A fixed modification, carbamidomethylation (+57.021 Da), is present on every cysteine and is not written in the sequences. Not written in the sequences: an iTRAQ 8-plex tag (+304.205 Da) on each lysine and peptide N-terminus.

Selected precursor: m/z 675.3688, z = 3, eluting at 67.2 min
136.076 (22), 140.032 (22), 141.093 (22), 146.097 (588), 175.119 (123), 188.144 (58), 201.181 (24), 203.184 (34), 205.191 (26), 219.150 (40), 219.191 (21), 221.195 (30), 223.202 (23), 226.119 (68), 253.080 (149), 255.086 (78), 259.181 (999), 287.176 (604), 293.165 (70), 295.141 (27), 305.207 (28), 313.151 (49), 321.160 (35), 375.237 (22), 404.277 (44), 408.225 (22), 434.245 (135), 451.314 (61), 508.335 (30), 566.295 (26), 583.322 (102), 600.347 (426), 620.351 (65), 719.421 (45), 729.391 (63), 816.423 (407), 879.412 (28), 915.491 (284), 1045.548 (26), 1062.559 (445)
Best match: VTDVIEGTEVQFQVR
How sure: 0.90
Molecular formula: C82[13C]7H146N23[15N]O29
Cleavages seen: 4 of 14
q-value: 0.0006
Observed mass: 2023.085 Da
Stretches of unproven order: T2-D3, I5-V14
Explained peaks:
175.119  y1
404.277  b1
620.351  b3
719.421  b4
1045.548  y9-H2O

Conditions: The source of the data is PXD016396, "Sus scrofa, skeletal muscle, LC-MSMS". Origin (species): Sus scrofa domesticus. Recorded for this sample: run type: fraction series; strain: Duroc x Landrace x Large White crossbred; material: longissimus dorsi skeletal muscle; multiplexed diets: control (1.31% lysine), lysine deficiency (0.83% lysine), lysine rescue, pooled reference; fraction: 14. The peptides result from digestion with trypsin. Instrument = Orbitrap Fusion; fragmentation = HCD.